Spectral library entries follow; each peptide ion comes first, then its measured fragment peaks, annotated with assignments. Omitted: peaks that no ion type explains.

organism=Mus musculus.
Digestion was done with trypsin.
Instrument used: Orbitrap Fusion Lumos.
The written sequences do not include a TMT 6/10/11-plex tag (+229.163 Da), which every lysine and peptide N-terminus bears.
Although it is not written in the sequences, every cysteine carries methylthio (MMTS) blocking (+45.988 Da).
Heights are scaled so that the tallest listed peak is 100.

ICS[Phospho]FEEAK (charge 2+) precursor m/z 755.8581
230.170	28	cleaved tag
315.260	11	a1
343.254	14	b1
376.276	9	y1
447.313	9	y2
464.256	1	a2
492.251	6	b2
558.345	2	y3-H2O
561.273	9	b3-H3PO4
576.355	7	y3
687.388	2	y4-H2O
705.398	5	y4
706.870	100	precursor-H3PO4^2+
708.342	3	b4-H3PO4
746.853	2	precursor-H2O^2+
837.383	3	b5-H3PO4
852.466	7	y5
921.488	7	y6-H3PO4
966.426	3	b6-H3PO4
1037.464	2	b7-H3PO4
1070.484	12	y7-H3PO4
Reliability: secure